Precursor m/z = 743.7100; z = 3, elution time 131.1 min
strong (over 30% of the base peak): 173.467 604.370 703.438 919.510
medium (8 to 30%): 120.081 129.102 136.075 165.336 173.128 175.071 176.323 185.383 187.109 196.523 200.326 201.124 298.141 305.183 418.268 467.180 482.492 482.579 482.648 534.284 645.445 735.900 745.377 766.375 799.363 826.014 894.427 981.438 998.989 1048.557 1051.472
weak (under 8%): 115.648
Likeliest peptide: SSYEK[Carboxymethyl]LQSSLESEVSVLASK 0.70; something unlisted 0.30
Peak annotations: y1-H2O 129.102 | Imm-Y 136.075 | b2 175.071 | VS internal 187.109 | y4-NH3(2+) 201.124 | y3 305.183 | y4 418.268 | b4 467.180 | y6 604.370 | y7 703.438 | b6 766.375 | b7 894.427 | y9 919.510 | y10 1048.557 | b9-NH3 1051.472

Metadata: The sample was prepared from Homo sapiens. enzyme=trypsin. Data were collected on Orbitrap Fusion.